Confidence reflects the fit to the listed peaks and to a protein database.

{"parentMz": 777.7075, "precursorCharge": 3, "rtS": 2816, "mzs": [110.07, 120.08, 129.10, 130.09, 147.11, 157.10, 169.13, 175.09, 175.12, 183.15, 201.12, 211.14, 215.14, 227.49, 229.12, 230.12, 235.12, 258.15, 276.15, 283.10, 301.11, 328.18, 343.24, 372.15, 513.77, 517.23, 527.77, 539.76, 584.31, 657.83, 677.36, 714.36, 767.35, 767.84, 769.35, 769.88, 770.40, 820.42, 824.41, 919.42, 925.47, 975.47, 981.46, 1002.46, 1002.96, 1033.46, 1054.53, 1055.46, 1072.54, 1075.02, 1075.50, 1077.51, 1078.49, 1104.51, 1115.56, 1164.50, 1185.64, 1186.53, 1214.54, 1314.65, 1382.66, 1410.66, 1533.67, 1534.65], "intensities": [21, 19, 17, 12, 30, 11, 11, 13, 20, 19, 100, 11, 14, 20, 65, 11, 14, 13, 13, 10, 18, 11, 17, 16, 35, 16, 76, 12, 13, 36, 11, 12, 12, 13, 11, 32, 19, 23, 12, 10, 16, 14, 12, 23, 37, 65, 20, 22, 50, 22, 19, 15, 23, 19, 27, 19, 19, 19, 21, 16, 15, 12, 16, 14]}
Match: no confident match
Neutral mass: 2330.101 Da

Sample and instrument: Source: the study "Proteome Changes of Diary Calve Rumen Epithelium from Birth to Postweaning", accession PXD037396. The sample derives from Bos taurus. Enzyme: trypsin. Acquisition details: instrument Q Exactive HF, fragmentation HCD.